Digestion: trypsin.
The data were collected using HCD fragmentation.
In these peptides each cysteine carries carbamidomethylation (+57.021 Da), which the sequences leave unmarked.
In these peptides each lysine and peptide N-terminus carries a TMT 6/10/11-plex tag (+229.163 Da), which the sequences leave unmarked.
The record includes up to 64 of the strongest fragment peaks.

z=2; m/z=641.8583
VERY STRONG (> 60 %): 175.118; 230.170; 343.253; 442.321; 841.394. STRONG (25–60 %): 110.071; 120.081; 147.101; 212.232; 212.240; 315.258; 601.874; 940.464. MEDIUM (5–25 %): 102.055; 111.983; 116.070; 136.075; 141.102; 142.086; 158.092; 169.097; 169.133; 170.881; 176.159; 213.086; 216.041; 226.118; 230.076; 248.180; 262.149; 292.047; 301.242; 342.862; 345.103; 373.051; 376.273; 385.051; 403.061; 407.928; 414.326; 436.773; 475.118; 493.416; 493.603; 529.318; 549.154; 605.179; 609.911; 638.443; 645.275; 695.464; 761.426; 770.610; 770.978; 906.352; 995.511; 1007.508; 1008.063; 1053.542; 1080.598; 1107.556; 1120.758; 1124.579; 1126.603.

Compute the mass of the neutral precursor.
Taking the proton mass 1.00728 off the m/z and then multiplying by 2 gives 1281.702 Da.

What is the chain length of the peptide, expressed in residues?
A total of 9 residues.

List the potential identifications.
LVPVGY[Phospho]GIR [0.99]

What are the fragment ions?
Y immonium at 136.08, y1-NH3 at 158.09, y1 at 175.12, Y(ph) immonium at 216.04, whole tag at 230.17, a1 at 315.26, b1 at 343.25, a2 at 414.33, b2 at 442.32, b4 at 638.44, y5 at 645.28, b5 at 695.46, y7 at 841.39, y8 at 940.46, b7 at 995.51

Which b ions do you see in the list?
b1, b2, b4, b5 and b7.

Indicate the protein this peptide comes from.
Elongation factor 1-delta (EEF1D, P29692), residues 233 to 241.

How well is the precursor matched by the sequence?
The theoretical value, m/z 641.8597, yields a relative error of -2.2 ppm.